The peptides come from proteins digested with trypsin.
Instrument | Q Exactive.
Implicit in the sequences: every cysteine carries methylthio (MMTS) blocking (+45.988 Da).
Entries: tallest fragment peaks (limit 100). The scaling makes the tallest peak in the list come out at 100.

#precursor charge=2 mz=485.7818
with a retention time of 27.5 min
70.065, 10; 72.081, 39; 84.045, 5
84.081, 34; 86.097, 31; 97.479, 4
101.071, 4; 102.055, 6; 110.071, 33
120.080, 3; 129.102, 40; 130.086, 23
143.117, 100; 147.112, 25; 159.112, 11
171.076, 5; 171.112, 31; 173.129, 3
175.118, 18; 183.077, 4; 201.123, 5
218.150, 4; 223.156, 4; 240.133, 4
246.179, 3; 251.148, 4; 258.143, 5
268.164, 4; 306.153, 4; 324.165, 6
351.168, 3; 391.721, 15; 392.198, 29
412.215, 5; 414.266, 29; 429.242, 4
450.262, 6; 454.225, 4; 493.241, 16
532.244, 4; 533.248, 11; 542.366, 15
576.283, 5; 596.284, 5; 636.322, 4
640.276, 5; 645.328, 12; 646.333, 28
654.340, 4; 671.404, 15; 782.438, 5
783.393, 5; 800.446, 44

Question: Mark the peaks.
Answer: 147.112 is y1, 246.179 is y2, 414.266 is y4, 542.366 is y5, 671.404 is y6, 800.446 is y7, 450.262 is y8^2, 171.112 is b2, 654.340 is b6, 129.102 is y1-H2O, 130.086 is y1-NH3, 782.438 is y7-H2O, 391.721 is y7-H2O^2, 143.117 is a2, 240.133 is internal EK-H2O, 258.143 is internal EK, 268.164 is internal PAV, 70.065 is imm. P, 72.081 is imm. V, 84.045 is imm. E-H2O, 84.081 is imm. K-NH3, 102.055 is imm. E

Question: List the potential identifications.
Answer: AVEEKPAVK
Estimated probability: 99%